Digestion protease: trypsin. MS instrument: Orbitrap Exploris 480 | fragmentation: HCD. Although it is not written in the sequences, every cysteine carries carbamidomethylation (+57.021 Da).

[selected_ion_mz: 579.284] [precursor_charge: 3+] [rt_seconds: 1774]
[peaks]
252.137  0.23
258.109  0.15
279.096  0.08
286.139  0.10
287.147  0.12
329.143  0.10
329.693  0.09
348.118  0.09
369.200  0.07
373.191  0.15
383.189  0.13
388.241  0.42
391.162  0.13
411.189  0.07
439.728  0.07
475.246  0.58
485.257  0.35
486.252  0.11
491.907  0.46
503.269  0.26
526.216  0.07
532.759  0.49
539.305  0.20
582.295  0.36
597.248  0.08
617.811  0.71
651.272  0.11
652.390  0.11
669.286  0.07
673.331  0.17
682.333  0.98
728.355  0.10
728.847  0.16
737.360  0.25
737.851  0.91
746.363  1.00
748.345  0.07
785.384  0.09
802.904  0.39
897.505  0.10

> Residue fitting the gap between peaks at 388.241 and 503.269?
The gap equals 115.028 and corresponds to asparagine (N) with deamidation, which has a residue mass of 115.027.

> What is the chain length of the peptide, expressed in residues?
Its length is 15 residues.

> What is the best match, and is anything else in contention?
MLQEAVDALFDN(+0.98)GRR (prob. 99%)

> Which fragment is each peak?
252.137 -> y4²⁺; 258.109 -> int. QE; 286.139 -> int. AVD; 329.143 -> int. QEA; 373.191 -> b3; 383.189 -> y6²⁺; 388.241 -> y3; 439.728 -> y7²⁺; 475.246 -> y8²⁺; 485.257 -> y4-H2O; 503.269 -> y4; 532.759 -> y9²⁺; 582.295 -> y10²⁺; 617.811 -> y11²⁺; 673.331 -> y12-H2O²⁺; 682.333 -> y12²⁺; 737.360 -> y13-H2O²⁺; 737.851 -> y13-NH3²⁺; 746.363 -> y13²⁺; 802.904 -> y14²⁺